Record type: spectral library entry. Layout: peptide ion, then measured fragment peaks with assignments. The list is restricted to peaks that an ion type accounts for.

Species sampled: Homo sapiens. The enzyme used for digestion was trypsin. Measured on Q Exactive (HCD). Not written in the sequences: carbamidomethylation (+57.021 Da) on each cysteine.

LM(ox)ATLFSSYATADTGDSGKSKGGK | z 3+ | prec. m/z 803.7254
120.081	13	immonium F
129.102	25	y_1-H2O
136.076	39	immonium Y
197.128	30	b_2-CH4SO
219.080	22	int. M(ox)A
261.127	87	b_2
261.156	32	y_3
268.165	34	b_3-CH4SO
332.164	39	b_3
415.201	32	b_4-H2O
433.211	23	b_4
476.283	26	y_5
511.265	20	y_11²⁺
528.285	15	b_5-H2O
654.823	17	y_14²⁺
690.340	24	y_15²⁺
748.430	48	y_8
771.870	21	y_16²⁺
815.389	30	y_17²⁺
849.896	15	y_18-H2O²⁺
850.400	18	y_18-H2O²⁺ M+1
858.903	77	y_18²⁺
920.480	38	y_10
923.434	14	y_19-H2O²⁺
932.438	100	y_19²⁺
988.979	43	y_20²⁺
1021.525	57	y_11
1039.504	40	y_21²⁺
1136.551	63	y_12
1207.589	60	y_13
1308.637	65	y_14
1379.676	45	y_15
1542.732	16	y_16
1716.809	16	y_18
Certainty: 0.99

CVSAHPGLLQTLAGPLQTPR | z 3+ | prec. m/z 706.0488
101.071	11	immonium Q
110.072	28	immonium H
232.111	36	a_2
260.106	13	b_2
356.212	13	y_6²⁺
501.277	14	y_4
532.270	14	b_10²⁺
555.234	13	b_5
573.789	27	b_11-H2O²⁺
711.414	45	y_6
768.435	93	y_7
839.472	100	y_8
935.473	32	b_9
952.562	18	y_9
1053.606	20	y_10
1063.531	13	b_10
1146.573	15	b_11-H2O
1164.579	11	b_11
Certainty: 0.99

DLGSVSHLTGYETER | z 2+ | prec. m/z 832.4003
110.072	11	immonium H
175.119	17	y_1
201.123	23	a_2
225.098	11	int. SH
229.118	20	b_2
286.140	15	b_3
338.182	6	int. SHL
355.161	29	b_4-H2O
373.171	19	b_4
405.209	13	y_3
454.230	12	b_5-H2O
534.252	8	y_4
553.266	22	y_9²⁺
596.783	26	y_10²⁺
646.316	8	y_11²⁺
668.335	13	a_7
678.319	13	b_7-H2O
689.832	10	y_12²⁺
696.330	18	b_7
697.317	7	y_5
709.338	6	y_13-H2O²⁺
718.343	28	y_13²⁺
754.335	36	y_6
774.885	22	y_14²⁺
781.417	7	a_8
809.414	18	b_8
823.392	26	p-H2O²⁺
855.383	100	y_7
910.461	9	b_9
968.467	79	y_8
1105.525	57	y_9
1174.546	6	y_10-H2O
1192.558	87	y_10
1259.587	6	b_12
1291.627	16	y_11
1378.666	5	y_12
1435.679	14	y_13
Certainty: 0.99

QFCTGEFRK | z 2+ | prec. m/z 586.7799
101.071	7	a_1
120.081	18	immonium F
129.102	24	y_1-H2O
130.086	9	y_1-NH3
133.043	43	immonium C(cam)
147.113	15	y_1
248.139	34	a_2
258.124	19	b_2-H2O
259.107	11	b_2-NH3
276.134	13	b_2
303.213	8	y_2
419.138	20	b_3-NH3
440.213	8	y_7-H2O²⁺
449.215	20	y_7²⁺
450.282	32	y_3
513.726	43	b_8²⁺
522.750	9	y_8²⁺
577.773	100	p-H2O²⁺
579.324	9	y_4
636.345	63	y_5
705.264	8	b_6-H2O
737.392	75	y_6
880.399	8	y_7-NH3
897.423	100	y_7
1044.490	16	y_8
Certainty: 0.99

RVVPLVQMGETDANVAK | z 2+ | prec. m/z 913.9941
129.102	59	y_1-H2O
130.086	18	y_1-NH3
147.113	41	y_1
200.139	13	y_2-H2O
218.150	83	y_2
285.156	12	int. ANV
317.218	26	y_3
327.250	10	a_3
355.245	94	b_3
431.261	21	y_4
502.298	53	y_5
565.381	23	b_5
663.346	26	b_12²⁺
664.449	79	b_6
698.866	26	b_13²⁺
718.372	13	y_7
755.885	21	b_14²⁺
792.507	55	b_7
805.420	48	b_15²⁺
904.989	22	p-H2O²⁺
905.482	53	p-NH3²⁺
923.548	40	b_8
980.568	14	b_9
1035.472	11	y_10
1109.611	46	b_10
1210.658	16	b_11
1325.687	100	b_12
1396.726	34	b_13
1472.736	18	y_14
1510.767	69	b_14
1581.839	41	a_15
1609.836	50	b_15
1680.868	34	b_16
Certainty: 0.99